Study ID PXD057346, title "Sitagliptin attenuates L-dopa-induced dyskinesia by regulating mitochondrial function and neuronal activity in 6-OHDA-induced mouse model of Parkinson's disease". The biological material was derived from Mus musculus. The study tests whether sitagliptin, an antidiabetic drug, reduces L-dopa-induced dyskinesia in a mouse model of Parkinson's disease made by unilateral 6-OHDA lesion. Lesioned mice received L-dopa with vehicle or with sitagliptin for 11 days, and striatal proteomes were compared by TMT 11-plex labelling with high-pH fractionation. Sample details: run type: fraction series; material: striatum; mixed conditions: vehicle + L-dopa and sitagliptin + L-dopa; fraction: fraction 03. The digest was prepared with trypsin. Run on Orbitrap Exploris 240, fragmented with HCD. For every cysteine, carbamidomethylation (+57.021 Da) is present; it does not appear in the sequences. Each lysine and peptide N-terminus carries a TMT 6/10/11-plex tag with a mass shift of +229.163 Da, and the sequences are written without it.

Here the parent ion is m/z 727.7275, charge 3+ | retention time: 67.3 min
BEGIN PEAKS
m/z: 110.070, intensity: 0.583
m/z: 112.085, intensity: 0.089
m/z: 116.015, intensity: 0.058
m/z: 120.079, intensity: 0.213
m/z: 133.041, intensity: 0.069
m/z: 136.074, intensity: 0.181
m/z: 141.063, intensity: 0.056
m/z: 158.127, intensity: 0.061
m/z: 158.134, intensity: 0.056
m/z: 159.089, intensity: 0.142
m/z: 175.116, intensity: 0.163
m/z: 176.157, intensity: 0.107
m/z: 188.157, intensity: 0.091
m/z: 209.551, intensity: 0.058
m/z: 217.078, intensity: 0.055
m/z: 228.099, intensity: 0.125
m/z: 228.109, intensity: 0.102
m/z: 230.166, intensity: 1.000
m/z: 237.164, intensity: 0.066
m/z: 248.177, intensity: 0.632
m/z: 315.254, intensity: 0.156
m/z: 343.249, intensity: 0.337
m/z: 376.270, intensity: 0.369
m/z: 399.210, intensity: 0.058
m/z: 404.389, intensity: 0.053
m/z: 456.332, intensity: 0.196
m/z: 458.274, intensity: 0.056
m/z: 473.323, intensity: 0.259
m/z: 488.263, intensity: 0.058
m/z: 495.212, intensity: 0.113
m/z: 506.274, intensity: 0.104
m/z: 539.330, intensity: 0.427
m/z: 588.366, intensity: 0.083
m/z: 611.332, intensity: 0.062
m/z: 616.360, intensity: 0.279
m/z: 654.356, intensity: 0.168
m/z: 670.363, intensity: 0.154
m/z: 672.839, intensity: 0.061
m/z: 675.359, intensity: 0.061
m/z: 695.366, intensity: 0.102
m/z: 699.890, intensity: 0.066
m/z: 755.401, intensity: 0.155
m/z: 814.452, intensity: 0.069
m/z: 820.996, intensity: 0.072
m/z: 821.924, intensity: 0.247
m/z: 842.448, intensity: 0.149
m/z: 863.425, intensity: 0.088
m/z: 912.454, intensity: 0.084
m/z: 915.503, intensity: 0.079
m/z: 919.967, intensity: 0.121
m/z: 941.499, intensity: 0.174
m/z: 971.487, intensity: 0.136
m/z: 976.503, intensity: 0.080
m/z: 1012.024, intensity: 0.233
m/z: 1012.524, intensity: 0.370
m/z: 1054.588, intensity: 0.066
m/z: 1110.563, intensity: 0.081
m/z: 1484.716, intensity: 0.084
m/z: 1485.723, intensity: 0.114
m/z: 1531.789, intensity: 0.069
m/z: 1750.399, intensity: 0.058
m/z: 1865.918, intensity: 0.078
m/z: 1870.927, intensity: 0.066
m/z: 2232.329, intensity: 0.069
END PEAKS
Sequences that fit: {"LLCPEERISVTDYK": "99%"}
Modifications: only the fixed ones
Formula: C91[13C]8H163N21[15N]2O29S
Theoretical neutral mass: 2180.1917 Da
Mass error: -14.2 ppm
Matched intensity: 49%
From protein: Adenylyltransferase and sulfurtransferase MOCS3 (Mocs3, A2BDX3)
Protein positions: 329-342
Organism: Mus musculus
Order taken from the database: P4-E5, S9-V10
Interpreted peaks: intact tag (230.166), y2+ (539.330), y1+ (376.270), b1+ (343.249), b3+ (616.360), b12++ (821.924), b2+ (456.332), Y immonium (136.074), y6+ (941.499), y3+ (654.356), a1+ (315.254), y4+ (755.401), y9++ (670.363), b5+ (842.448), b6+ (971.487), y13++ (919.967), R-NH3 immonium (112.085), y12++ (863.425), a3+ (588.366), b7-NH3+ (1110.563), a5+ (814.452), C(cam) immonium (133.041), y7+ (1054.588)